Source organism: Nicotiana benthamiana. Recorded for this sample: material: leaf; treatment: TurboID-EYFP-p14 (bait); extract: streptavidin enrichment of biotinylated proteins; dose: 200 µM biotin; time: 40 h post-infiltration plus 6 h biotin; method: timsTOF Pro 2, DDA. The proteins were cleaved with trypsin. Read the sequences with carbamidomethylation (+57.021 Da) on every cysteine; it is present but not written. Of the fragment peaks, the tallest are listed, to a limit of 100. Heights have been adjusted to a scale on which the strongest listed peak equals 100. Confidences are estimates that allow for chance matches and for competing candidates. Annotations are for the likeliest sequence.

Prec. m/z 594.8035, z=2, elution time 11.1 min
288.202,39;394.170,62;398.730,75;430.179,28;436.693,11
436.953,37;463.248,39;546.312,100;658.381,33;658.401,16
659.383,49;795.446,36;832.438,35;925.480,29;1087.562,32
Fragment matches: y2 at 288.202, y5 at 658.381, y6 at 795.446, y8 at 1087.562
Ranking:
- TYEHIQELR [high]
Molecular formula: C52H81N15O17
Theoretical neutral mass: 1187.5935 Da
Matched intensity: 23%
Backbone bonds with an ion: 4 of 8
Observed mass: 1187.592 Da
Residues whose order the peaks leave open: Y2-E3, I5-E7, L8-R9